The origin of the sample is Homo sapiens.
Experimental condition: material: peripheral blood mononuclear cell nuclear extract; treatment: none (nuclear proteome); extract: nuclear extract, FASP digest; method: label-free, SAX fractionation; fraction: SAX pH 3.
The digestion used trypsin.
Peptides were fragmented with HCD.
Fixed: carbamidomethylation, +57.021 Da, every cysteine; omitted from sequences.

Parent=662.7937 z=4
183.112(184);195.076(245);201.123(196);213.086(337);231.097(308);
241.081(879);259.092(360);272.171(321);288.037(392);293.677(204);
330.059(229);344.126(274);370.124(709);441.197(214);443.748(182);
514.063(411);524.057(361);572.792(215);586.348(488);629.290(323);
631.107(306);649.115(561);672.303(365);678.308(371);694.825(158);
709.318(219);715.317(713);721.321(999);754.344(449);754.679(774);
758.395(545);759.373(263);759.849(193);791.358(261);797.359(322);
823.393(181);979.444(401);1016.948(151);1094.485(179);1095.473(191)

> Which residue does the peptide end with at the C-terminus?
R = arginine.

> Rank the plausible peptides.
EEEVEEEEKEEDEEKGDWKPR
Assignment confidence: almost certain, 99%
Alternatives: -

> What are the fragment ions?
721.321 → y(17)+++
241.081 → b(2)-H2O
754.679 → y(18)+++ isotope
370.124 → b(3)-H2O
758.395 → y(6)
586.348 → y(4)
754.344 → y(18)+++
678.308 → y(16)+++
259.092 → b(2)
797.359 → y(19)+++
272.171 → y(2)
231.097 → a(2)
572.792 → y(9)++
293.677 → y(4)++
443.748 → y(7)++
823.393 → y(13)++
694.825 → y(11)++

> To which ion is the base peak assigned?
The peak at m/z 721.321 belongs to y(17)+++, i.e. the last 17 residues (EEEEKEEDEEKGDWKPR), charge 3+.

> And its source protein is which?
HIRA-interacting protein 3 (HIRIP3, Q9BW71), residues 240 to 260.

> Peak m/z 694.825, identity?
The annotation at m/z 694.825 is y(11)++, which stands for the last 11 residues (EDEEKGDWKPR), charge 2+.

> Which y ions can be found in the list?
y2, y4, y6, y7, y9, y11, y13, y16, y17, y18 and y19.